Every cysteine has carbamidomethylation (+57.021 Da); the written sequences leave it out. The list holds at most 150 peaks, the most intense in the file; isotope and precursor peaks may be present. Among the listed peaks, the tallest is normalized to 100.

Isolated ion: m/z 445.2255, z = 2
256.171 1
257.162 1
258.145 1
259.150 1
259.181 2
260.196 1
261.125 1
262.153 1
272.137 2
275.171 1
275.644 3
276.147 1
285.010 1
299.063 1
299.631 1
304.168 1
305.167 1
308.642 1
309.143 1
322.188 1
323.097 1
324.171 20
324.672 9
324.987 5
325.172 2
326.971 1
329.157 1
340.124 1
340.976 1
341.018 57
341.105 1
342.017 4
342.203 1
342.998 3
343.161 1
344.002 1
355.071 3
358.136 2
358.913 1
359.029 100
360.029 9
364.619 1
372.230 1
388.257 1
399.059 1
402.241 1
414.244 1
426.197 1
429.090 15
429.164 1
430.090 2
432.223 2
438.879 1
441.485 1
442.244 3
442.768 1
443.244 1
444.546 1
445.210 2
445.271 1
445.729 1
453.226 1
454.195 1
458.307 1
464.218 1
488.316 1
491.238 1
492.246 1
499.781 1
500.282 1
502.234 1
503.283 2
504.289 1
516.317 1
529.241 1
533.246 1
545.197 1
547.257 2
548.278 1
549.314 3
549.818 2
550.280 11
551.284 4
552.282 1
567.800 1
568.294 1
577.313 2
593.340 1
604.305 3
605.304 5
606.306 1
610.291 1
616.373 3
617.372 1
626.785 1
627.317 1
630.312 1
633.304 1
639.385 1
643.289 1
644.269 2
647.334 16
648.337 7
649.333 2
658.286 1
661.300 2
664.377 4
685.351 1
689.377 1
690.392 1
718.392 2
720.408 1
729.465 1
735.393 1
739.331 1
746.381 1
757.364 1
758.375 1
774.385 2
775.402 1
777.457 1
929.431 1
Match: FGVQDNLP, probability 0.85
PTMs: none | Precursor mass error: +2.6 ppm | Matched intensity: 3% | Bonds covered: 5 of 7 | Source protein: Molybdopterin oxidoreductase, iron-sulfur binding subunit (MXAN_6079, Q1CZF9) | Observed mass: 888.436 Da | Cleavage: one end was not made by the enzyme
Ion assignments: b3+ = 304.168, b5-H2O+ = 529.241, b5+ = 547.257, a6+ = 633.304, b6-H2O+ = 643.289, b6-NH3+ = 644.269, b6+ = 661.300, y6+ = 685.351, b7-NH3+ = 757.364, b7+ = 774.385

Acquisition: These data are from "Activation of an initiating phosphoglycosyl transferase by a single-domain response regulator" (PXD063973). The sample comes from Myxococcus xanthus DK 1622. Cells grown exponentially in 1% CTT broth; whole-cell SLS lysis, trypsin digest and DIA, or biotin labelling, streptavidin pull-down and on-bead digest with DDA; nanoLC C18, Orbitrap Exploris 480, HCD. Experimental condition: strain: DK1622 background; material: cells. The digesting enzyme was trypsin. Instrument: Orbitrap Exploris 480; fragmentation: HCD.